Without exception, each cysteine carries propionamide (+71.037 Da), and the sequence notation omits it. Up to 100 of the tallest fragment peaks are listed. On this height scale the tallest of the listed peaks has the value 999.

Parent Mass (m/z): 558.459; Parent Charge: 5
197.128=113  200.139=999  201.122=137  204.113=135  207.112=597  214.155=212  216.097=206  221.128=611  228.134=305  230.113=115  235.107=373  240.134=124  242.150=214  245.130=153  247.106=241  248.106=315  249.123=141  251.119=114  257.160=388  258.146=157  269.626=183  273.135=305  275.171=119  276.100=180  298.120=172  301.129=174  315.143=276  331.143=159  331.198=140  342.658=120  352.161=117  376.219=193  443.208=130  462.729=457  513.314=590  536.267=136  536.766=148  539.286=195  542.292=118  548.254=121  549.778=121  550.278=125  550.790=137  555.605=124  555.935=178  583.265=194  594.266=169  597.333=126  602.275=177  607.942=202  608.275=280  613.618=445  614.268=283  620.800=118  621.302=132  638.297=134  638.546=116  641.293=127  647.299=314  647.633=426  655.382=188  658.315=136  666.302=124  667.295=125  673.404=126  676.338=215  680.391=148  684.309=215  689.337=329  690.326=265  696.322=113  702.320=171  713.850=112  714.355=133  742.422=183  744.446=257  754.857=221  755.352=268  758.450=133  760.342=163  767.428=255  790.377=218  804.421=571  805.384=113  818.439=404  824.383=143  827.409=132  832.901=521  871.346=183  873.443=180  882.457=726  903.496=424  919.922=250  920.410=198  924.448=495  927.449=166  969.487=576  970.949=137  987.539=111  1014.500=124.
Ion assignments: 275.171 is y2, 376.219 is y3, 539.286 is y4, 676.338 is y5, 790.377 is y6, 927.449 is y7, 620.800 is y10 2+, 689.337 is y11 2+, 754.857 is y12 2+, 832.901 is y14 2+, 555.605 is y14 3+, 919.922 is y15 2+, 613.618 is y15 3+, 647.299 is y16 3+, 696.322 is y17 3+, 315.143 is b2, 443.208 is b3, 702.320 is b6, 257.160 is y2-H2O, 258.146 is y2-NH3, 824.383 is y14-NH3 2+, 298.120 is b2-NH3, 583.265 is b5-H2O, 684.309 is b6-H2O, 331.143 is internal CGV, 555.935 is y14 3+ isotope, 621.302 is y10 2+ isotope, 647.633 is y16 3+ isotope, 755.352 is y12 2+ isotope
Best match: WQQGTTFTCGVMHEALHNHYTQK
Confidence: very strong
Not ruled out: none close
Modifications: only the fixed ones
Monoisotopic mass: 2787.2646 Da
Share of listed intensity explained: 28%
Bonds covered: 15 of 22
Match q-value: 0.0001

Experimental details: The protein sample was treated with trypsin for digestion. Mass spectrometer Orbitrap Exploris 240, fragmentation HCD.